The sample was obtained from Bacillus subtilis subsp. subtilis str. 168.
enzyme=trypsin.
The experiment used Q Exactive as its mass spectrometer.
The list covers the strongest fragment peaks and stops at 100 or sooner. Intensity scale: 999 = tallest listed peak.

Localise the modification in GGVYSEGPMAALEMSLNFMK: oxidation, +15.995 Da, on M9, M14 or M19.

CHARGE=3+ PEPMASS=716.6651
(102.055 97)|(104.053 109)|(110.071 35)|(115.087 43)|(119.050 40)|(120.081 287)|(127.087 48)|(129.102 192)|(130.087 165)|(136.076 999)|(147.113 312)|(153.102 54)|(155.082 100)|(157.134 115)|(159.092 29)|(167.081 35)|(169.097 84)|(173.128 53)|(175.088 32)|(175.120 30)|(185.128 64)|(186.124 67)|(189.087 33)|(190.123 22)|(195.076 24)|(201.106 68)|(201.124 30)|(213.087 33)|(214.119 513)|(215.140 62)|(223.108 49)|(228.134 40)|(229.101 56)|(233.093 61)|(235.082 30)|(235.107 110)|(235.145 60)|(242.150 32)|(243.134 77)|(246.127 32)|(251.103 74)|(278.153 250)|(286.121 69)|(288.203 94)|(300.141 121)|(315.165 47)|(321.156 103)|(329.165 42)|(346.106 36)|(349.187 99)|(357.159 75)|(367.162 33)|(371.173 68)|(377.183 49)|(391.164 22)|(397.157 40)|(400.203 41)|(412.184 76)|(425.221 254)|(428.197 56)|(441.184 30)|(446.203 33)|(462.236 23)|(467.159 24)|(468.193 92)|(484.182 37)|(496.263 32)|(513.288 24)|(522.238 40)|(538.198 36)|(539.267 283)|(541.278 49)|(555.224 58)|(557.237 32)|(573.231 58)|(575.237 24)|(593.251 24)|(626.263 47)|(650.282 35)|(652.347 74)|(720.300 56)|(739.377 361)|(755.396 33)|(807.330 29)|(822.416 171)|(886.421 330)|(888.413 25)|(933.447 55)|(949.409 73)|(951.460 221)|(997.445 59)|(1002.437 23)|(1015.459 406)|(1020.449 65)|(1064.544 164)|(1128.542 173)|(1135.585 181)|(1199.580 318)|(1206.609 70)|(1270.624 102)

Looking at y8 at 1015.459, y9 at 1128.542 and y10 at 1199.580, the match is with M14, not with M9. Supporting ion data: y3 at 425.221, y4 at 539.267 and y6 at 739.377. Fit: M14, not M19. Site assignment: M14 (GGVYSEGPMAALEM(ox)SLNFMK).

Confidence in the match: almost certain, 99%
Identified fragments: y1 = 147.113, y2 = 278.153, y3 = 425.221, y4 = 539.267, y5 = 652.347, y6 = 739.377, y7 = 886.421, y8 = 1015.459, y9 = 1128.542, y10 = 1199.580, y11 = 1270.624, b3 = 214.119, b4 = 377.183, b6 = 593.251, b7 = 650.282, b10 = 949.409, b11 = 1020.449, y1-H2O = 129.102, y1-NH3 = 130.087, y4-NH3 = 522.238, y7-CH4SO = 822.416, y8-CH4SO = 951.460, y8-H2O = 997.445, y9-CH4SO = 1064.544, y10-CH4SO = 1135.585, b5-H2O = 446.203, b6-H2O = 575.237, b11-H2O = 1002.437, a3 = 186.124, a4 = 349.187, int. GP-CO = 127.087, int. GP = 155.082, int. AL-CO = 157.134, int. SL-CO = 173.128, int. AL = 185.128, int. PM-CO = 201.106, int. SL = 201.124, int. LE-CO = 215.140, int. YS-CO = 223.108, int. LN = 228.134, int. PM = 229.101, int. YS-H2O = 233.093, int. LE = 243.134, int. YS = 251.103, int. GPM = 286.121, int. SLN = 315.165, int. GPMA = 357.159, int. PMAA = 371.173, int. SLNF = 462.236, imm. E = 102.055, imm. M = 104.053, imm. F = 120.081, imm. Y = 136.076